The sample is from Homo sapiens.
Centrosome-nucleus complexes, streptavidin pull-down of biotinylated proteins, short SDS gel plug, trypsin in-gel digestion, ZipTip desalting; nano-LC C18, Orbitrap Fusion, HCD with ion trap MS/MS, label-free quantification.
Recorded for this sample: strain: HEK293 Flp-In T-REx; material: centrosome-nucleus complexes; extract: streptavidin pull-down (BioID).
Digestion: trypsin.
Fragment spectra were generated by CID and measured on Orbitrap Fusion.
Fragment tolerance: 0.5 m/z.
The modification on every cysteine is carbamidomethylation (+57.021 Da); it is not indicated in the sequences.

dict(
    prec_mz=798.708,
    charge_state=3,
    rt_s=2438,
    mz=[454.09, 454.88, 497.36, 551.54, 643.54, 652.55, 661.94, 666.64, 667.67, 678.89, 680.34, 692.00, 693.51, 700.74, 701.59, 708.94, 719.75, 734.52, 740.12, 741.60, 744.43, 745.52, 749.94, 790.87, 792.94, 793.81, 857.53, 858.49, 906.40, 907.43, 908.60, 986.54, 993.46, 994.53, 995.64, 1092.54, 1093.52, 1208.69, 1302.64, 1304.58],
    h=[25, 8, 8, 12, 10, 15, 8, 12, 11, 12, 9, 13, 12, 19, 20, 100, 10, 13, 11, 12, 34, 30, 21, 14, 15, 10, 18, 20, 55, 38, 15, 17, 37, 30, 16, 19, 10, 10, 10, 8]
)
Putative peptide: KAAGDTTVIENSDVSPETESSEK (90%)
Share of listed intensity explained: 42%
Cleavages seen: 7 of 22
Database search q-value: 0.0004
Protein match: Kinectin (KTN1, Q86UP2)
Measured neutral mass: 2393.102 Da
Residues whose order the peaks leave open: K1-V8, N11-D13, P16-E17, T18-K23
Matched peaks:
y6	680.34
y8	906.40
y9	993.46
y9(2+)	497.36
y10	1092.54
b8	744.43
b9	857.53
b10	986.54
b13	1302.64
b14(2+)	701.59
precursor-H2O(3+)	792.94
y8 M+1	907.43
y9 M+1	994.53
y10 M+1	1093.52